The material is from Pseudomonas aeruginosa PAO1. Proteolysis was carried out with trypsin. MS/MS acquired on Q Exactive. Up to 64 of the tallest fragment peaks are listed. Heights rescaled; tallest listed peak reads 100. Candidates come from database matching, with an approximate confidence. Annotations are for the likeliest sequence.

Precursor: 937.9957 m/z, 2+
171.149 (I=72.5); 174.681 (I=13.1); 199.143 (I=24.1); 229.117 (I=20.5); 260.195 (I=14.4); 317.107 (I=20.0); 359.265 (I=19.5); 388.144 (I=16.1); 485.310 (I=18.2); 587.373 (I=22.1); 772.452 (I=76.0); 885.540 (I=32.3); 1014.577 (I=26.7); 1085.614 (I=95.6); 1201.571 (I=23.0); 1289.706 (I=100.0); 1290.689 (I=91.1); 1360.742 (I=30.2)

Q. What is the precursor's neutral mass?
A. M = (m/z − 1.00728) × 2 = 1873.977 Da.

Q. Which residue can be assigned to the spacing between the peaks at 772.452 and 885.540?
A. The spacing comes out at 113.088. That corresponds to leucine or isoleucine (L/I), residue mass 113.084.

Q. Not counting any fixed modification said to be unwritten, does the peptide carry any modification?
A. No, nothing to report.

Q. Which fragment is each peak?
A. 260.195 = y2 +LK | 359.265 = y3 +V | 587.373 = y5 +VE | 772.452 = y7 +GQ | 885.540 = y8 +I | 1014.577 = y9 +E | 1085.614 = y10 +A | 1289.706 = y12 +GF | 1360.742 = y13 +A | 199.143 = b2 +VV | 171.149 = a2 | 229.117 = int(VE) | 317.107 = int(SDN) | 388.144 = int(SDNA)

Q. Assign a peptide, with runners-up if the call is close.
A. VVSDNAGFAEIGQVEVLK (99%)

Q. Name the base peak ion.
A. m/z 1289.706 = y12; the last 12 residues (GFAEIGQVEVLK), charge 1+.

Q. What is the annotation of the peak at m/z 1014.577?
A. The ion at m/z 1014.577 is y9, corresponding to the last 9 residues (EIGQVEVLK), charge 1+.

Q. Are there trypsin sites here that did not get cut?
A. Missed cleavages: none.

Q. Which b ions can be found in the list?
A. b2.